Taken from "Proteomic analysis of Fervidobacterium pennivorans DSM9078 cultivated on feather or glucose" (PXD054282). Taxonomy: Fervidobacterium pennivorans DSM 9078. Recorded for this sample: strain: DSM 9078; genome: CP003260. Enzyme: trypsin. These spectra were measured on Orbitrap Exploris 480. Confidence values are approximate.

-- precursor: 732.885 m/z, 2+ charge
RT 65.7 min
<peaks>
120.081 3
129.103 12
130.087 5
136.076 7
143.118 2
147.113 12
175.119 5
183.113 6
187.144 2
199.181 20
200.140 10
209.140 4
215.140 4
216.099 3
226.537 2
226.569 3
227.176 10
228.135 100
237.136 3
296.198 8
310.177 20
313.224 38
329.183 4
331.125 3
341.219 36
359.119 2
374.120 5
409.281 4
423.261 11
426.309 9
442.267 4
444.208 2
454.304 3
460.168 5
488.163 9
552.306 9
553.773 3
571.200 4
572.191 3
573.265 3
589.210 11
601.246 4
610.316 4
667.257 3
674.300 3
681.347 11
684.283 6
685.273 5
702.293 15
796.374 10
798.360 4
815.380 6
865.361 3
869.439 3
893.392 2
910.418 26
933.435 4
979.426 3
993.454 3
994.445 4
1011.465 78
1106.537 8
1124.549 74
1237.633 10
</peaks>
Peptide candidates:
1. GGLILTNDEEIYK	0.50
2. GGLILTNDEELYK	0.50
Annotation, taking the likeliest candidate:
- b3, 228.135
- y8, 1011.465
- y9, 1124.549
- a4, 313.224
- b4, 341.219
- y7, 910.418
- LI-CO internal, 199.181
- y2, 310.177
- y1, 147.113
- y1-H2O, 129.103
- y5, 681.347
- y3, 423.261
- y10, 1237.633
- a3, 200.140
- LI internal, 227.176
- y6, 796.374
- NDEE internal, 488.163
- a5, 426.309
- y4, 552.306
- y9-H2O, 1106.537
- imm. Y, 136.076
- DEE internal, 374.120
- y1-NH3, 130.087
- TNDE internal, 460.168
- LTN internal, 329.183
- LT internal, 215.140
- ILTN internal, 442.267
- y8-NH3, 994.445
- y10-H2O++, 610.316
- b5, 454.304
- y9-H2O++, 553.773
- y8-H2O, 993.454
- TND internal, 331.125
- TN internal, 216.099
- y7-NH3, 893.392
- LT-CO internal, 187.144
- LTND internal, 444.208
- NDE internal, 359.119